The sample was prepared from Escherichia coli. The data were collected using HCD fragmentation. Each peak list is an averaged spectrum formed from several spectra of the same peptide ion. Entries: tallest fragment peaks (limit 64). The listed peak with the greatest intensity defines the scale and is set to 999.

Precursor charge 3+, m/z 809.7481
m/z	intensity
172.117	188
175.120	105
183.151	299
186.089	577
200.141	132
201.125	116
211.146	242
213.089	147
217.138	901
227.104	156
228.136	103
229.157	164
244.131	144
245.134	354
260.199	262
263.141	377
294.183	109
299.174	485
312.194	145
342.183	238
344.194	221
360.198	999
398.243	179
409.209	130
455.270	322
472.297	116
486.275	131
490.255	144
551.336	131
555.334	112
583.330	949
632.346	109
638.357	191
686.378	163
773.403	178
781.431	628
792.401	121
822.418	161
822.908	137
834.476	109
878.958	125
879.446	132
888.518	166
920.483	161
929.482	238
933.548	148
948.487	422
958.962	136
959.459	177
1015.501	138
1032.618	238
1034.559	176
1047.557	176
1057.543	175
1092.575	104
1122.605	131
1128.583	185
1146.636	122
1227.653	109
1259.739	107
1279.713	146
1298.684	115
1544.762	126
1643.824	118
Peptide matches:
  MLDPLTIVDMAVAHFSPVN[+0.9840]DLK | secure, 99%
PTMs: deamidation on N19; Molecular formula: C109H175N25O33S2; Species: Escherichia coli
Fragment ions:
260.20  y2
490.26  y4
686.38  y6
773.40  y7
920.48  y8
1057.54  y9
1128.58  y10
1227.65  y11
1298.68  y12
1544.76  y14
1643.82  y15
822.42  y15^2
878.96  y16^2
929.48  y17^2
1034.56  y19^2
245.13  b2
217.14  a2
294.18  int(PLT-H2O)
312.19  int(PLT)
822.91  y15^2 iso1
879.45  y16^2 iso1